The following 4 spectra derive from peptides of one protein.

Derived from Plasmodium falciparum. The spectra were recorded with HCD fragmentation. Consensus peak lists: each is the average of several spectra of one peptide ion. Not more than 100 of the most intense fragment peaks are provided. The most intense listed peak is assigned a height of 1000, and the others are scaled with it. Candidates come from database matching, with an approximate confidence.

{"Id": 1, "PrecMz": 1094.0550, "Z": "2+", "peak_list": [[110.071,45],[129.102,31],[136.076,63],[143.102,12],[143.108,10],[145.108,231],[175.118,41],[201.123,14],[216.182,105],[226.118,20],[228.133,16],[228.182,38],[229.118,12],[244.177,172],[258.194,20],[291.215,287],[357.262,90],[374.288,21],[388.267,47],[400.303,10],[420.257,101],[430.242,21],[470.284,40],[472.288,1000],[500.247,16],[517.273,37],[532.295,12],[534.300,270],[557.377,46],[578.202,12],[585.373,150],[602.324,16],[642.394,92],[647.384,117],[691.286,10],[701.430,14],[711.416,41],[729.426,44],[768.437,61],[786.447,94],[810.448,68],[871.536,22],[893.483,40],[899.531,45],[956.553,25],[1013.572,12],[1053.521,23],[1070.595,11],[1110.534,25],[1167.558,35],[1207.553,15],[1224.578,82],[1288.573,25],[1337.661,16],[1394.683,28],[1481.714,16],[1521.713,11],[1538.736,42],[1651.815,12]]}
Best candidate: [iTRAQ4plex]-VLDIGSGLGGGC[Carbamidomethyl]M[Oxidation]YINEK[iTRAQ4plex]
Estimated confidence: 0.99
Explained peaks:
* 136.08 = imm. Y
* 145.11 = whole tag
* 201.12 = internal-LD-CO
* 216.18 = a1
* 228.13 = internal-IN
* 229.12 = internal-LD
* 244.18 = b1
* 291.22 = y1
* 357.26 = b2
* 420.26 = y2
* 472.29 = b3
* 517.27 = y3-NH3
* 534.30 = y3
* 557.38 = a4
* 585.37 = b4
* 642.39 = b5
* 647.38 = y4
* 701.43 = a6
* 711.42 = b6-H2O
* 729.43 = b6
* 768.44 = b7-H2O
* 786.45 = b7
* 810.45 = y5
* 871.54 = a8
* 893.48 = y6-CH4SO
* 899.53 = b8
* 956.55 = b9
* 1013.57 = b10
* 1053.52 = y7-CH4SO
* 1070.60 = b11
* 1110.53 = y8-CH4SO
* 1167.56 = y9-CH4SO
* 1224.58 = y10-CH4SO
* 1288.57 = y10
* 1337.66 = y11-CH4SO
* 1394.68 = y12-CH4SO
* 1481.71 = y13-CH4SO
* 1538.74 = y14-CH4SO
* 1651.82 = y15-CH4SO

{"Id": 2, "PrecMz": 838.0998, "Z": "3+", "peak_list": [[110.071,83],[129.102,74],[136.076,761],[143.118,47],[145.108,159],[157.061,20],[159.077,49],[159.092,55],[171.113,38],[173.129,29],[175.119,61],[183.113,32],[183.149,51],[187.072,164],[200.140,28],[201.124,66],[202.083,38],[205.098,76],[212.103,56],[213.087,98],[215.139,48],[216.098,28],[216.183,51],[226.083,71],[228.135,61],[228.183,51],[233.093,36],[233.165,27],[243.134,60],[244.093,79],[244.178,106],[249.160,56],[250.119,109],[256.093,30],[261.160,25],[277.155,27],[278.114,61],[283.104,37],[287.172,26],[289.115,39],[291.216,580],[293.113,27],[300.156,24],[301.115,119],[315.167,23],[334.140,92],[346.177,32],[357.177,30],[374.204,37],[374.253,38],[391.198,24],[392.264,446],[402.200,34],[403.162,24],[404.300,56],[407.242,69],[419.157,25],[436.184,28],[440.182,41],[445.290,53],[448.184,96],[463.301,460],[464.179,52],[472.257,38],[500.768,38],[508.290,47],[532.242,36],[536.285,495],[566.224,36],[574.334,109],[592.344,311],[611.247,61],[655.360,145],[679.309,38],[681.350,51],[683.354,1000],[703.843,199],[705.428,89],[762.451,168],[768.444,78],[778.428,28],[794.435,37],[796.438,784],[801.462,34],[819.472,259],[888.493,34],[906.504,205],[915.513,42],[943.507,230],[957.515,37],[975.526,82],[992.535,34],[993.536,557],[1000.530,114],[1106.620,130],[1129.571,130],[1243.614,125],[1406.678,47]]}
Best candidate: [iTRAQ4plex]-VYEFIFGENYISSGGLEATK[iTRAQ4plex]
Estimated confidence: 0.99
Explained peaks:
* 136.08 = imm. Y
* 143.12 = internal-GL-CO
* 145.11 = whole tag
* 159.08 = internal-GE-CO
* 171.11 = internal-GL
* 173.13 = internal-IS-CO
* 183.11 = internal-IS-H2O
* 187.07 = internal-GE
* 201.12 = internal-IS
* 202.08 = internal-SGG
* 205.10 = internal-FG
* 215.14 = internal-LE-CO
* 216.10 = internal-EN-CO
* 216.18 = a1
* 226.08 = internal-EN-H2O
* 228.14 = internal-GGL
* 233.17 = internal-FI-CO
* 243.13 = internal-LE
* 244.09 = internal-EN
* 244.18 = b1
* 249.16 = internal-YI-CO
* 250.12 = internal-NY-CO
* 261.16 = internal-FI
* 277.16 = internal-YI
* 278.11 = internal-NY
* 283.10 = internal-GEN-H2O
* 289.12 = internal-SSGG
* 291.22 = y1
* 293.11 = internal-YE
* 300.16 = internal-GLE
* 301.12 = internal-GEN
* 315.17 = internal-SGGL
* 334.14 = internal-FGE
* 357.18 = internal-GGLE
* 374.25 = y2-H2O
* 391.20 = internal-NYI
* 392.26 = y2
* 407.24 = b2
* 440.18 = internal-YEF
* 445.29 = y3-H2O
* 448.18 = internal-FGEN
* 463.30 = y3
* 464.18 = internal-GENY
* 508.29 = a3
* 536.29 = b3
* 574.33 = y4-H2O
* 592.34 = y4
* 655.36 = a4
* 683.35 = b4
* 705.43 = y5
* 762.45 = y6
* 768.44 = a5
* 778.43 = b5-H2O
* 796.44 = b5
* 801.46 = y7-H2O
* 819.47 = y7
* 888.49 = y8-H2O
* 906.50 = y8
* 915.51 = a6
* 943.51 = b6
* 975.53 = y9-H2O
* 993.54 = y9
* 1000.53 = b7
* 1106.62 = y10
* 1129.57 = b8
* 1243.61 = b9
* 1406.68 = b10

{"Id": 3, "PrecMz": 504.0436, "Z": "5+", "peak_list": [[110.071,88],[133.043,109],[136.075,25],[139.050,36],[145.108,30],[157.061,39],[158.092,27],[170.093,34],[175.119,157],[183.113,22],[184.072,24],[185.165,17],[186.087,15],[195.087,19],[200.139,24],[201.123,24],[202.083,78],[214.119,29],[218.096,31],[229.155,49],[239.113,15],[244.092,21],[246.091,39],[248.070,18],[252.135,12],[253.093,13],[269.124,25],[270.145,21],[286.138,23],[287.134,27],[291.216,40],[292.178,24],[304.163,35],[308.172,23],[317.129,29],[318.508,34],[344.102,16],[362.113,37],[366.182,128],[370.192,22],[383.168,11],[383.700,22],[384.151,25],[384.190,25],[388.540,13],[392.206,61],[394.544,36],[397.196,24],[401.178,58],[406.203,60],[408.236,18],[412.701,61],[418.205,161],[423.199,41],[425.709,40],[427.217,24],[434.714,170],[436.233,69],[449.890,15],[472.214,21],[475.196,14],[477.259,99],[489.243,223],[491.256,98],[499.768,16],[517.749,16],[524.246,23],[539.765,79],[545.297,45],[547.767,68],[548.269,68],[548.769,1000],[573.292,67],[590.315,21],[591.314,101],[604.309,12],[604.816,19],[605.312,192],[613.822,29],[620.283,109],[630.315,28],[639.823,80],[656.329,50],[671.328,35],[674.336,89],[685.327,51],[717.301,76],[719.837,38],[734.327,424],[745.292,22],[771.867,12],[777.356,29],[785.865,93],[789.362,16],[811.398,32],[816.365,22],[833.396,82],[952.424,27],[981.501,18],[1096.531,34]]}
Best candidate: [iTRAQ4plex]-YGAHTHGIDIC[Carbamidomethyl]SNIVNMANER
Estimated confidence: 0.99
Explained peaks:
* 110.07 = imm. H
* 133.04 = imm. C(cam)
* 136.08 = imm. Y
* 145.11 = whole tag
* 158.09 = y1-NH3
* 175.12 = y1
* 184.07 = internal-SN-H2O
* 186.09 = internal-AN
* 195.09 = internal-HG
* 202.08 = internal-SN
* 214.12 = internal-VN
* 218.10 = internal-NM-CO
* 239.11 = internal-HT
* 244.09 = internal-NE
* 246.09 = internal-NM
* 248.07 = internal-C[Carbamidomethyl]S
* 286.14 = internal-GID
* 287.13 = y2-NH3
* 304.16 = y2
* 308.17 = b1
* 317.13 = internal-NMA
* 344.10 = internal-C[Carbamidomethyl]SN-H2O
* 362.11 = internal-C[Carbamidomethyl]SN
* 366.18 = b9 3+
* 397.20 = b6-H2O 2+
* 401.18 = y3-NH3
* 406.20 = b6 2+
* 408.24 = a3
* 418.21 = y3
* 423.20 = internal-HGID
* 425.71 = b7-H2O 2+
* 434.71 = b7 2+
* 436.23 = b3
* 472.21 = y4-NH3
* 475.20 = internal-IC[Carbamidomethyl]SN
* 489.24 = y4
* 491.26 = b8 2+
* 524.25 = b13 3+
* 539.77 = b9-H2O 2+
* 545.30 = a4
* 548.77 = b9 2+
* 573.29 = b4
* 605.31 = b10 2+
* 620.28 = y5
* 656.33 = b5-H2O
* 674.34 = b5
* 685.33 = b11 2+
* 717.30 = y6-NH3
* 719.84 = b12-H2O 2+
* 734.33 = y6
* 777.36 = b13-NH3 2+
* 785.87 = b13 2+
* 811.40 = b6
* 816.37 = y7-NH3
* 833.40 = y7
* 981.50 = b8
* 1096.53 = b9

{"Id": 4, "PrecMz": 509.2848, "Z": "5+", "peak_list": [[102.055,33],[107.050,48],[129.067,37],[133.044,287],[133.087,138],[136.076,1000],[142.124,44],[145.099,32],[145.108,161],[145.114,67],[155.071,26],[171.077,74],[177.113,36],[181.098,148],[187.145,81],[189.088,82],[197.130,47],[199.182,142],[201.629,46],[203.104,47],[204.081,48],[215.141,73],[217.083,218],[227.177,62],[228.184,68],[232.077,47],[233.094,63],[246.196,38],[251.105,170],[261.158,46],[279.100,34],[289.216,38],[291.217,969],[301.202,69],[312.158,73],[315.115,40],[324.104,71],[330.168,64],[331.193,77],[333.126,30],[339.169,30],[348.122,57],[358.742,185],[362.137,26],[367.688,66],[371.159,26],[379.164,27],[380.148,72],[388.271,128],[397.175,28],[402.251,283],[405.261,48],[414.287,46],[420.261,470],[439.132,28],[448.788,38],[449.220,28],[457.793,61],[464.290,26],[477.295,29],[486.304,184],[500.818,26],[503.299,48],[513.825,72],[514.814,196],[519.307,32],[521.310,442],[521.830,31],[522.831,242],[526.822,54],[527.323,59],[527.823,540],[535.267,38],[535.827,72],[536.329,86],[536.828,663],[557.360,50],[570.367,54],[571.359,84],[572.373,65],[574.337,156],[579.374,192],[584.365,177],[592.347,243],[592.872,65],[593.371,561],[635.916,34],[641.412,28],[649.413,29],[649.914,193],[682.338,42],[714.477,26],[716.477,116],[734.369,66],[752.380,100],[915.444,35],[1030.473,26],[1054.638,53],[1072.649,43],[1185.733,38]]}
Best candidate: [iTRAQ4plex]-WLK[iTRAQ4plex]PTGTLLITDYC[Carbamidomethyl]ATEK[iTRAQ4plex]
Estimated confidence: 0.99
Explained peaks:
* 102.06 = imm. E
* 133.04 = imm. C(cam)
* 136.08 = imm. Y
* 145.11 = whole tag
* 187.15 = internal-TL-CO
* 189.09 = internal-TD-CO
* 197.13 = internal-TL-H2O
* 199.18 = internal-LL-CO
* 201.63 = y2-H2O 2+
* 204.08 = internal-C[Carbamidomethyl]A-CO
* 215.14 = internal-TL
* 217.08 = internal-TD
* 227.18 = internal-LL
* 232.08 = internal-C[Carbamidomethyl]A
* 251.11 = internal-DY-CO
* 261.16 = y3 2+
* 279.10 = internal-DY
* 291.22 = y1
* 312.16 = internal-ITD-H2O
* 315.12 = internal-C[Carbamidomethyl]AT-H2O
* 324.10 = internal-YC[Carbamidomethyl]
* 330.17 = internal-ITD
* 331.19 = b1
* 333.13 = internal-C[Carbamidomethyl]AT
* 358.74 = b3 2+
* 362.14 = internal-TDY-H2O
* 367.69 = y5-H2O 2+
* 380.15 = internal-TDY
* 402.25 = y2-H2O
* 420.26 = y2
* 439.13 = internal-DYC[Carbamidomethyl]
* 448.79 = b5-H2O 2+
* 449.22 = y6-H2O 2+
* 457.79 = b5 2+
* 477.30 = b6-H2O 2+
* 486.30 = b6 2+
* 503.30 = y3-H2O
* 521.31 = y3
* 527.82 = b7-H2O 2+
* 536.83 = b7 2+
* 574.34 = y4-H2O
* 584.37 = b8-H2O 2+
* 592.35 = y4
* 593.37 = b8 2+
* 649.91 = b9 2+
* 716.48 = b3
* 734.37 = y5-H2O
* 752.38 = y5
* 915.44 = y6
* 1030.47 = y7
* 1054.64 = b7-H2O
* 1072.65 = b7
* 1185.73 = b8

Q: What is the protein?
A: Phosphoethanolamine N-methyltransferase (PMT, Q8IDQ9).

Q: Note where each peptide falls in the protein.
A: VYEFIFGENYISSGGLEATK (26-45), VLDIGSGLGGGCMYINEK (59-76), YGAHTHGIDICSNIVNMANER (77-97), WLKPTGTLLITDYCATEK (148-165).

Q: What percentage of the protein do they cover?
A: 77 of 266 amino acid residues (29%).